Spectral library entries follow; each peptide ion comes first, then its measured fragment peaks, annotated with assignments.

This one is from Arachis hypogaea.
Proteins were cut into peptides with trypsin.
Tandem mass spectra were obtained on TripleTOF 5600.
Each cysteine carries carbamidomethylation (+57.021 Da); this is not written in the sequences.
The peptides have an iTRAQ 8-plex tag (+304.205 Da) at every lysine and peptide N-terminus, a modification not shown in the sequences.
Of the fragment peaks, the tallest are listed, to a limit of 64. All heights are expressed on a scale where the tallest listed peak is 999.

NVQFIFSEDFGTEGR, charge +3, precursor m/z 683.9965
136.081	174	?
143.116	205	?
159.101	268	?
163.118	189	?
186.101	164	?
201.184	302	?
201.192	174	?
203.188	226	?
217.093	185	?
219.196	336	?
232.146	254	?
253.080	380	?
255.091	999	?
259.097	188	?
305.214	400	tag ion
402.114	189	?
404.274	380	?
418.295	316	?
419.256	556	b1
420.240	205	?
451.309	427	?
451.333	285	?
452.321	251	?
476.274	174	?
490.333	203	a2
503.346	538	?
518.316	379	b2
518.336	174	?
519.247	369	y5
535.342	162	?
598.388	574	?
602.399	213	?
602.423	309	?
634.378	376	?
646.366	620	?
646.390	382	b3
666.300	206	?
666.324	396	y6
679.404	232	?
697.446	397	?
765.463	268	?
769.434	225	?
781.349	331	y7
787.476	252	?
793.432	381	?
793.457	904	b4
793.478	182	?
797.404	208	?
797.446	203	?
857.498	176	?
874.528	272	?
906.513	385	?
906.542	253	b5
911.536	189	?
984.571	315	?
997.395	360	?
1053.588	172	b6
1112.575	193	?
1113.621	316	?
1113.660	221	?
1144.471	333	y10
1144.521	462	?
1145.509	188	?
1252.620	191	?
Estimated confidence: firm

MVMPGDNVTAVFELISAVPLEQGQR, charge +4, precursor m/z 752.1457
145.107	69	?
155.082	62	int PG
166.103	54	?
173.092	57	int TA
175.124	87	?
183.114	69	?
183.145	78	?
183.154	75	?
201.183	64	?
211.145	102	int PL
215.137	54	?
219.197	56	?
247.145	81	int VF
249.121	59	int FE-CO
254.151	91	?
259.092	75	?
270.111	111	?
272.163	62	?
277.118	178	int FE
305.211	69	tag ion
356.160	62	?
376.190	59	?
384.152	187	int PGDN
408.251	71	a1
436.225	64	?
436.252	481	b1
451.310	56	?
455.223	87	?
483.225	75	?
488.252	149	y4
507.323	84	a2
535.292	61	?
535.321	487	b2
535.338	134	?
549.220	56	?
566.267	56	?
617.297	128	y5
637.295	56	?
638.366	84	a3
651.826	117	?
652.305	56	?
666.338	179	?
666.361	747	b3
748.430	59	?
754.368	70	?
810.415	84	y7-NH3
827.410	173	?
827.435	999	y7
827.466	438	?
926.479	106	?
926.516	56	y8
935.467	109	b6
997.541	81	y9
1030.482	81	?
1049.483	165	?
1049.513	278	b7
1084.532	59	?
1084.568	249	y10
1084.607	78	?
1148.559	65	b8
1148.591	75	?
1197.641	71	y11
1249.624	56	b9
1401.710	59	b11-H2O
Estimated confidence: firm